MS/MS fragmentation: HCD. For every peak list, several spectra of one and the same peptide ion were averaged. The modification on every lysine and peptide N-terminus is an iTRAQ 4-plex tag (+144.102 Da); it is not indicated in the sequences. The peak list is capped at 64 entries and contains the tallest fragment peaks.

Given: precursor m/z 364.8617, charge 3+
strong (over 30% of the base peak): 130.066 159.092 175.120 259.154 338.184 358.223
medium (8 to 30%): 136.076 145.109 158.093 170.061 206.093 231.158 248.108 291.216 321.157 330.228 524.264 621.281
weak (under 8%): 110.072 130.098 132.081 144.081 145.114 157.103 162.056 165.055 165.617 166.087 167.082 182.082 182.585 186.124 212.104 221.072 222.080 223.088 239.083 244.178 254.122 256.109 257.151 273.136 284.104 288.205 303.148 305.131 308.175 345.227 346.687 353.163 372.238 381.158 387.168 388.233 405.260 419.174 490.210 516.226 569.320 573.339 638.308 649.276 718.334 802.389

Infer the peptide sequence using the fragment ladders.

The 3+ precursor at m/z 364.8617 corresponds to a neutral mass of 1091.563 Da.

Reading from the C-terminal end, the y series starts at water plus a proton (19.018):
y1 175.120: +156.102 = R
y2 338.184: +163.064 = Y
y3 524.264: +186.080 = W
y4 638.308: +114.044 = N
How far from the last y ion to MH+? 454.26 = an open gap

b ladder, read from the N-terminal end, beginning with a proton (1.007):
b1 259.154: +258.147 = N with the terminal +144.10
b2 358.223: +99.069 = V
b4 569.320: +211.097 = a mass that would fit N + P
End of the b ladder to MH+ - H2O: 505.24 = an open gap

Across the two ladders, b 358.223 to the complement of y 638.308: 97.05 = P

Match: NVPNWYR, calculated mass 1091.563 Da.

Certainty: secure
Annotation:
* 259.154 = b1
* 175.120 = y1
* 159.092 = imm. W
* 338.184 = y2
* 358.223 = b2
* 145.109 = cleaved tag
* 136.076 = imm. Y
* 330.228 = a2
* 621.281 = y4-NH3
* 524.264 = y3
* 231.158 = a1
* 158.093 = y1-NH3
* 321.157 = y2-NH3
* 212.104 = internal PN
* 254.122 = y3-NH3^2
* 638.308 = y4
* 718.334 = y5-NH3
* 569.320 = b4